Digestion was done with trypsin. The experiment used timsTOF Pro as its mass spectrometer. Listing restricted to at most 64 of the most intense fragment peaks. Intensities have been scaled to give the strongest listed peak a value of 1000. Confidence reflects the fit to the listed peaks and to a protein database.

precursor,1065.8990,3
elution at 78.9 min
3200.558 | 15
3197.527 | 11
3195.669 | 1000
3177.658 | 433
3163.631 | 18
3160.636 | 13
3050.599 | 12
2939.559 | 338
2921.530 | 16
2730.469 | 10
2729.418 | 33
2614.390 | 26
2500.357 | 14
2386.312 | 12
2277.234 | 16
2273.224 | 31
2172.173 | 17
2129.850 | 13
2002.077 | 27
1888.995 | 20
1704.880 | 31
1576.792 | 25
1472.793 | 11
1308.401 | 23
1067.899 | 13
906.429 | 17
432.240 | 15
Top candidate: QQPLDNNITGIIALKPAVYEEVQQTPSTK (strong)
Formula: C141H231N37O47 | Matched intensity: 74% | Backbone bonds with an ion: 12 of 28 | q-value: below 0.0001 | Neutral mass: 3194.675 Da | Order taken from the database: P3-L4, G10-I11, A13-L14, P16-T25, P26-K29
Identified fragments: 432.240 y4, 906.429 b8-NH3, 1576.792 y14, 1704.880 y15, 1888.995 y17, 2002.077 y18, 2172.173 y20, 2273.224 y21, 2386.312 y22, 2500.357 y23, 2614.390 y24, 2729.418 y25, 2921.530 y27-H2O, 2939.559 y27, 3050.599 y28-NH3, 3195.669 prec